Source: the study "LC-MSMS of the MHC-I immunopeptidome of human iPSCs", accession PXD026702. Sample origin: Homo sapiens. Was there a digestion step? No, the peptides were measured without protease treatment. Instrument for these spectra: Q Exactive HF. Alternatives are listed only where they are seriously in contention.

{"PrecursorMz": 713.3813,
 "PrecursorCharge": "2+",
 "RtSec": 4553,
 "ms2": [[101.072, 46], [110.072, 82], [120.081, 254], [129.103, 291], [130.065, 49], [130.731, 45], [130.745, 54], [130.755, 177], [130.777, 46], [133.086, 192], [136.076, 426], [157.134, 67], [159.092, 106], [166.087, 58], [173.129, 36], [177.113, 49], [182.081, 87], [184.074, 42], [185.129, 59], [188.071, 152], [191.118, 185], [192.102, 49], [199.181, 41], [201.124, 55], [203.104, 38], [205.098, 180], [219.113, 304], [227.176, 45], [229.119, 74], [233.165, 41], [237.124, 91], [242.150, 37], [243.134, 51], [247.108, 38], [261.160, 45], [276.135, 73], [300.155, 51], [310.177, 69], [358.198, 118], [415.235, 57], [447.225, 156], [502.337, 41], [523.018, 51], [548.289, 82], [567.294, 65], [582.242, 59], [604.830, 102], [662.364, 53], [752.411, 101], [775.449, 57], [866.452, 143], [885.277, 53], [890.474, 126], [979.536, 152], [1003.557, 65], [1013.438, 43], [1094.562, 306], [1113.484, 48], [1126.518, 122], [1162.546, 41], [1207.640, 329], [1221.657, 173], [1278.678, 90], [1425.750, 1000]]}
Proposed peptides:
  FAIDLNGKKYAW: 99%
Elemental formula: C69H100N16O17
Calculated monoisotopic mass: 1424.7452 Da
Precursor mass error: +2.0 ppm
Share of listed intensity explained: 59%
Bonds covered: 9 of 11
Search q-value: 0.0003
From protein: 5'-3' exoribonuclease 2 (XRN2, Q9H0D6)
Organism: Homo sapiens
Fragment matches: parent at 1425.75; Imm-Y at 136.08; y10 at 1207.64; y9 at 1094.56; b2 at 219.11; Imm-F at 120.08; a2 at 191.12; y1 at 205.10; b11 at 1221.66; b4 at 447.23; y8 at 979.54; y7 at 866.45; Imm-W at 159.09; y6 at 752.41; y11 at 1278.68; ID internal at 229.12; y2 at 276.14; AI-CO internal at 157.13; y4 at 567.29; AI internal at 185.13; ID-CO internal at 201.12; AID internal at 300.16